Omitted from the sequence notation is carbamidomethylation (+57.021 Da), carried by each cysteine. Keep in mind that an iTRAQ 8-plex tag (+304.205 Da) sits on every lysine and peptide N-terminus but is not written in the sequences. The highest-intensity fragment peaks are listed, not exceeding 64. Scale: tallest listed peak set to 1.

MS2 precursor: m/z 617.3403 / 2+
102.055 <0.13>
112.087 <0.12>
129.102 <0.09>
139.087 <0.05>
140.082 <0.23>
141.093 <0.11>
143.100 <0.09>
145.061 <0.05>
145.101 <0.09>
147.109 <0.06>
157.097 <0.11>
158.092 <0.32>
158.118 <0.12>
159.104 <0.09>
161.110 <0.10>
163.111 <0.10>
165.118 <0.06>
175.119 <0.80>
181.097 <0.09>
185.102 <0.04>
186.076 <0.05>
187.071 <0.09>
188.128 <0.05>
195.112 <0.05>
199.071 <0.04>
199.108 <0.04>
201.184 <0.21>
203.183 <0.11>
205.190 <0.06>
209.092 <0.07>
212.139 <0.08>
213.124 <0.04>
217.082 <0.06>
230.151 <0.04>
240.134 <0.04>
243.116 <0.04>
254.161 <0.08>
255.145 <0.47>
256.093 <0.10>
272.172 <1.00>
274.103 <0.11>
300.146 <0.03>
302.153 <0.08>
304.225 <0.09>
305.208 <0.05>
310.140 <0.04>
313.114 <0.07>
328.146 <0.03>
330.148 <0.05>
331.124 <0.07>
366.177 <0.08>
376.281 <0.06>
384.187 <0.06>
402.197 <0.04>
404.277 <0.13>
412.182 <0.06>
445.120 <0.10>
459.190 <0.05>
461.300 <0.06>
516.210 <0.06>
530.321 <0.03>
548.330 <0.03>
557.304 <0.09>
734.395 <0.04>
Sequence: VGSEGVEPR
Reliability: 0.99
Chemical formula: C45[13C]7H88N15[15N]O18
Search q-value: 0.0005
Observed mass: 1232.666 Da
Interpreted peaks:
m/z 272.172: y2
m/z 175.119: y1
m/z 255.145: y2-NH3
m/z 158.092: y1-NH3
m/z 404.277: b1
m/z 102.055: immonium E
m/z 112.087: immonium R-NH3
m/z 157.097: GV internal
m/z 274.103: GSE internal
m/z 256.093: GSE-H2O internal
m/z 557.304: y5
m/z 129.102: GV-CO internal
m/z 187.071: EG internal
m/z 254.161: y2-H2O
m/z 331.124: GSEG internal
m/z 217.082: SE internal
m/z 461.300: b2
m/z 384.187: y3-NH3
m/z 376.281: a1
m/z 145.061: GS internal
m/z 305.208: tag ion
m/z 199.071: SE-H2O internal
m/z 734.395: b5
m/z 548.330: b3
m/z 530.321: b3-H2O

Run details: The origin of the sample is Rattus rattus. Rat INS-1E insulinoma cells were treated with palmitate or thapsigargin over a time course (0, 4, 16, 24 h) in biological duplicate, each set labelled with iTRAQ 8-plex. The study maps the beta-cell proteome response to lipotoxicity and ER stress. Conditions of this sample: material: INS-1E insulinoma cells; strain: INS-1E. Proteolytic enzyme: trypsin. Fragmentation was carried out by HCD, with LTQ Orbitrap Velos as the instrument.